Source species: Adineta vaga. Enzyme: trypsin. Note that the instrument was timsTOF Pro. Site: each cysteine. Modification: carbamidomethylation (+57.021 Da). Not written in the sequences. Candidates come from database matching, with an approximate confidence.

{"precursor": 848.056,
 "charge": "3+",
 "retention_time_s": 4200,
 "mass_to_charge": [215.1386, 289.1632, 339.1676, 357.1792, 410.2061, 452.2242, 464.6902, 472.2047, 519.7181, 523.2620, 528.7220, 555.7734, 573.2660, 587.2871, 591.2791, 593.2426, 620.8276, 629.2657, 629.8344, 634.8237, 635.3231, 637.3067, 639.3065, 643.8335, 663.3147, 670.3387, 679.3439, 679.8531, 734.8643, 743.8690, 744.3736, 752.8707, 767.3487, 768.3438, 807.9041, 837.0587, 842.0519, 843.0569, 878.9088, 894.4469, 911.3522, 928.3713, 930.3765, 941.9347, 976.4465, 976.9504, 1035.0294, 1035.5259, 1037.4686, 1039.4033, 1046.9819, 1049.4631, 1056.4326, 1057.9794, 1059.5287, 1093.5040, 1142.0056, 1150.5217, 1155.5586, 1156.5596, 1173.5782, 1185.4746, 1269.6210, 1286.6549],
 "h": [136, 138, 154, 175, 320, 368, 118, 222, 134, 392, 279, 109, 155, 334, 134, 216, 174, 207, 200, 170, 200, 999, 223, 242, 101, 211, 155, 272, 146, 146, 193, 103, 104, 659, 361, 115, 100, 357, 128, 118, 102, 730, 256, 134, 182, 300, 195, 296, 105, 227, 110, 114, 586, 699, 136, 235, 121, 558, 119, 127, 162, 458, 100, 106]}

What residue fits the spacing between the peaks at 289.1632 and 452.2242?
A difference of 163.0610 is observed; it matches tyrosine (Y), residue mass 163.0633.

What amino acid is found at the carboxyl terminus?
R, arginine.

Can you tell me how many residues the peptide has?
The peptide has 21 residues.

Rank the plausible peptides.
ELNAYALHFNIAEQCMNAYNR
Match probability: 99%
Could also be: n/a

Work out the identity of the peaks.
637.3067 [y5] | 928.3713 [y7] | 1057.9794 [y17++] | 768.3438 [y6] | 1056.4326 [y8] | 1150.5217 [y19++] | 1185.4746 [y9] | 523.2620 [y4] | 452.2242 [y3] | 807.9041 [b14++] | 587.2871 [b10++] | 410.2061 [b4-H2O] | 976.9504 [y16++ iso1] | 528.7220 [y8++] | 643.8335 [b11++] | 1093.5040 [y18++] | 1039.4033 [y8-NH3] | 593.2426 [y9++] | 670.3387 [b12-H2O++] | 635.3231 [b11-NH3++] | 744.3736 [b13++ iso1] | 976.4465 [y16++] | 357.1792 [b3] | 634.8237 [b11-H2O++] | 1173.5782 [b10] | 573.2660 [b5-H2O] | 679.3439 [b12++] | 339.1676 [b3-H2O] | 743.8690 [b13++] | 734.8643 [b13-H2O++] | 289.1632 [y2] | 215.1386 [a2] | 1059.5287 [b9] | 591.2791 [b5] | 878.9088 [b15-H2O++] | 1156.5596 [b10-NH3] | 1142.0056 [y19-NH3++] | 1155.5586 [b10-H2O] | 464.6902 [y7++] | 894.4469 [b8-H2O] | 1049.4631 [y17-NH3++] | 1286.6549 [b11] | 1037.4686 [b18-NH3++] | 767.3487 [y19+++] | 911.3522 [y7-NH3] | 842.0519 [p-H2O+++] | 1269.6210 [b11-NH3]